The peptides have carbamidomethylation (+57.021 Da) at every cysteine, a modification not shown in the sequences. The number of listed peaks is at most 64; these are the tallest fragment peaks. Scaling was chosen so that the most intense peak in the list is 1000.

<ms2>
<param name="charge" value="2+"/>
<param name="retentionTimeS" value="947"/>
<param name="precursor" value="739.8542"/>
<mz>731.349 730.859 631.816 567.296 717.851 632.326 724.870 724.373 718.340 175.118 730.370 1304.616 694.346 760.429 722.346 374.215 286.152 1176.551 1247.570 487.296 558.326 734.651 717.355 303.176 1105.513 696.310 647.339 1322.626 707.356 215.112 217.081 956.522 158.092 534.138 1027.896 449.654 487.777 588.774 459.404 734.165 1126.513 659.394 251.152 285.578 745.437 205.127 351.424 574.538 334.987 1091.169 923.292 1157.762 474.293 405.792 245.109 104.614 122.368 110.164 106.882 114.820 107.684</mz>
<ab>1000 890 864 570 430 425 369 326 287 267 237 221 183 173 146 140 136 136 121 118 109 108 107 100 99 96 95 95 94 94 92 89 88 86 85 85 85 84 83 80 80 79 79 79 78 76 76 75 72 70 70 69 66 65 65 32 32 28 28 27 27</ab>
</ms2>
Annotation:
| m/z | ion |
|---|---|
| 175.118 | y(1) +R |
| 303.176 | y(3) +AG |
| 374.215 | y(4) +A |
| 487.296 | y(5) +L |
| 558.326 | y(6) +A |
| 659.394 | y(7) +T |
| 760.429 | y(8) +T |
| 567.296 | y(11)++ +CGR |
| 631.816 | y(12)++ +E |
| 217.081 | b(2) +SE |
| 1105.513 | b(10) |
| 1176.551 | b(11) +A |
| 588.774 | b(11)++ |
| 1247.570 | b(12) +A |
| 158.092 | y(1)-NH3 |
| 215.112 | y(2)-NH3 |
| 286.152 | y(3)-NH3 |
| 956.522 | y(10)-NH3 |
| 730.859 | precursor-H2O++ |
| 731.349 | precursor-NH3++ |
Leading candidate: SEECGRTTALAAGR (confidence 0.99)
Mods: only the fixed ones | Calculated mass: 1477.6943 Da | Precursor error: -0.3 ppm | Explained intensity: 52% | Cleavages seen: 10 of 13 | Measured neutral mass: 1477.694 Da

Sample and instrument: Experimental condition: run type: standard. The peptide ions were fragmented by HCD. The peptides are synthetic standards.